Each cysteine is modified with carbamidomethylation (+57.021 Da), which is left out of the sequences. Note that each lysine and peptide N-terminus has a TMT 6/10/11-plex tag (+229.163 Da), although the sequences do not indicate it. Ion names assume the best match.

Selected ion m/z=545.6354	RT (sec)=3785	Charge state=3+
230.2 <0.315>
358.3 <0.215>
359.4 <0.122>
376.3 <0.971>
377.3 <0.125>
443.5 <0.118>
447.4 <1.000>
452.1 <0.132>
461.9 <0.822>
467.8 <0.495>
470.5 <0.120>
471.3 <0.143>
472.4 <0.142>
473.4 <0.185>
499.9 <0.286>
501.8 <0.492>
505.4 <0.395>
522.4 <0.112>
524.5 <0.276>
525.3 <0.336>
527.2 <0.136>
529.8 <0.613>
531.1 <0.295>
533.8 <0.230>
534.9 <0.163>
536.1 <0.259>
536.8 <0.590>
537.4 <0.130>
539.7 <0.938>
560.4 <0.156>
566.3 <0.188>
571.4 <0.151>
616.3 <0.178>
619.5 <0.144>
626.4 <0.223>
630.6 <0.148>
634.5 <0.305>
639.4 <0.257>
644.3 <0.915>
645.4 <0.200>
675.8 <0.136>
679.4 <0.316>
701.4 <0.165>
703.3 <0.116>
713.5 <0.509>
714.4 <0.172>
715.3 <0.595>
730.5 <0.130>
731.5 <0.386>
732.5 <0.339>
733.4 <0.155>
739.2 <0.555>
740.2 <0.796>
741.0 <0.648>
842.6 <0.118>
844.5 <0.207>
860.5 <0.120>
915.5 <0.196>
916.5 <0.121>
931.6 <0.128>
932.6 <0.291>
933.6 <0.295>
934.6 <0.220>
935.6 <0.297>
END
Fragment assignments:
| m/z | ion |
|---|---|
| 376.3 | y1+ |
| 626.4 | y3+ |
| 713.5 | y4+ |
| 842.6 | y5+ |
| 470.5 | y6++ |
| 461.9 | b5++ |
| 630.6 | b8++ |
| 358.3 | a1+ or y1-H2O+ |
| 505.4 | a2+ or b6++ |
| 377.3 | y1+ 13C |
| 714.4 | y4+ 13C |
Call: RFYPESSYK
Conf.: very strong, 99%
Mods: only the fixed ones; Formula: C71[13C]8H117N15[15N]2O20; Error: -1.6 ppm; Share of listed intensity explained: 19%; Cleavages seen: 5 of 8; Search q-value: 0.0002; Organism: Homo sapiens; Order not fixed by the main ion series: R1-Y3, S7-Y8

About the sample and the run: The material is from Homo sapiens. Protein cleavage by trypsin. Measured on Orbitrap Fusion Lumos (CID). The fragment scans are low resolution (about ±0.5 m/z).